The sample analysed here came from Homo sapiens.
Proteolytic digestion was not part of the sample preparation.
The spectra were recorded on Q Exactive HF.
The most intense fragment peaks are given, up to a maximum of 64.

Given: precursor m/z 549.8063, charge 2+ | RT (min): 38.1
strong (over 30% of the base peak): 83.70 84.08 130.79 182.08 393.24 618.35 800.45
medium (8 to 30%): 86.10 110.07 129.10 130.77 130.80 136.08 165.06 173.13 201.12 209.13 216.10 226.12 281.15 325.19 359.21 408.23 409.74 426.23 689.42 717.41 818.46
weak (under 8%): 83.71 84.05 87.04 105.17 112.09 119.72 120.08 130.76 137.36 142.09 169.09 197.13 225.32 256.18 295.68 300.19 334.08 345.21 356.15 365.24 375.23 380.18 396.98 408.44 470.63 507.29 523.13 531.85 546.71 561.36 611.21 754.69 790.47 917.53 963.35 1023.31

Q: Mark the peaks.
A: imm Q-NH3 at 84.05 | imm H at 110.07 | imm R-NH3 at 112.09 | imm Y at 136.08 | int(VT-CO) at 173.13 | y1 at 182.08 | int(VT) at 201.12 | int(PQ) at 226.12 | b2 at 256.18 | y2 at 281.15 | int(VTV) at 300.19 | int(PQV) at 325.19 | b6(2+) at 359.21 | a3 at 365.24 | b3-H2O at 375.23 | b3 at 393.24 | b7(2+) at 409.74 | int(PQVT) at 426.23 | b5 at 618.35 | a6 at 689.42 | b6 at 717.41 | a7 at 790.47 | b7-H2O at 800.45 | b7 at 818.46 | b8 at 917.53

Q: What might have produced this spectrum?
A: RVHPQVTVY
Probability: 99%
Competing matches: none found

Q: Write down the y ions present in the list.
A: y1 and y2.

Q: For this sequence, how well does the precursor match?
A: Taking 549.8064 as the calculated m/z, the error equals -0.1 ppm.

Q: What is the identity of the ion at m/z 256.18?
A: m/z 256.18 represents b2, namely the first 2 residues (RV), charge 1+.

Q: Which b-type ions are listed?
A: b2, b3, b5, b6, b7 and b8.